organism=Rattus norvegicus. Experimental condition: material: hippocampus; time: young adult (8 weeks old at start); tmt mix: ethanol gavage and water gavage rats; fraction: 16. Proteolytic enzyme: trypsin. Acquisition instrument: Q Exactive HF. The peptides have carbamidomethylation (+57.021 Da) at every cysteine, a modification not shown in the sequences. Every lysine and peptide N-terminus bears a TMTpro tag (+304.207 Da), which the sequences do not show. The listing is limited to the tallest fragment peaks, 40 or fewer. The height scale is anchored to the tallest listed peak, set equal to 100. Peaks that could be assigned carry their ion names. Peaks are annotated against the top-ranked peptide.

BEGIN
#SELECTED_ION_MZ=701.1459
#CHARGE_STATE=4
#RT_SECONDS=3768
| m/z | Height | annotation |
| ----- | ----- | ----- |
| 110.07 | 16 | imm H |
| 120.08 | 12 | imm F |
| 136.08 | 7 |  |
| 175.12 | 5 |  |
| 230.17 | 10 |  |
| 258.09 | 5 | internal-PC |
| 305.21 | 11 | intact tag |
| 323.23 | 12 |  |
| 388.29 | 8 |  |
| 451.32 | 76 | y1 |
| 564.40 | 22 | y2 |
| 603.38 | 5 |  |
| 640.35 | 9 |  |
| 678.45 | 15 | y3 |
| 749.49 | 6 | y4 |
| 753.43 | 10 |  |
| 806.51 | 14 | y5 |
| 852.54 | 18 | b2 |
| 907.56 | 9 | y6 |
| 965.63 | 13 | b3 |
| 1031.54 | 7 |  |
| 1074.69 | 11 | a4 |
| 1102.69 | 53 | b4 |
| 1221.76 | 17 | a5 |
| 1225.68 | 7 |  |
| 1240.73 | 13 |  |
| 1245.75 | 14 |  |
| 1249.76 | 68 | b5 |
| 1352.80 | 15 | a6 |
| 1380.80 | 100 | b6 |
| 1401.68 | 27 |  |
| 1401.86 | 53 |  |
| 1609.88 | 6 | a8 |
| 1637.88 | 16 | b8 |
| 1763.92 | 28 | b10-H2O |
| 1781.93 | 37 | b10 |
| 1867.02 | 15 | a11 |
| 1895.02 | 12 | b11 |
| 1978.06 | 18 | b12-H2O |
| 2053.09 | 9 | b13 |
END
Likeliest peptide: KDIHFMPCSGLTGANIK - tentative, 60%; KDIHFMPCSGLTGANLK - tentative, 40%
Mass alone cannot separate the I and L versions.
Observed mass: 2800.554 Da